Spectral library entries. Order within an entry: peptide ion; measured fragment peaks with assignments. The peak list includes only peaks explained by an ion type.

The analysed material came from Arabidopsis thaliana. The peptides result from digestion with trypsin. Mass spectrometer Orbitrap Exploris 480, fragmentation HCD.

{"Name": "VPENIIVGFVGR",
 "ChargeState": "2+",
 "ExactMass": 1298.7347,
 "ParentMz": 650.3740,
 "msms": [[120.080, 19, "immonium F"], [169.133, 15, "a2+"], [175.118, 15, "y1+"], [197.129, 17, "b2+"], [232.139, 11, "y2+"], [326.169, 6, "b3+"], [341.145, 46, "int(PEN)"], [440.214, 19, "b4+"], [454.228, 26, "int(PENI)"], [525.304, 19, "a5+"], [535.296, 47, "y5+"], [553.299, 13, "b5+"], [567.311, 10, "int(PENII)"], [600.841, 20, "y11++"], [634.367, 78, "y6+"], [747.450, 100, "y7+"], [860.530, 25, "y8+"], [974.579, 51, "y9+"], [1103.624, 48, "y10+"], [1200.670, 11, "y11+"]]}
Match confidence: 99%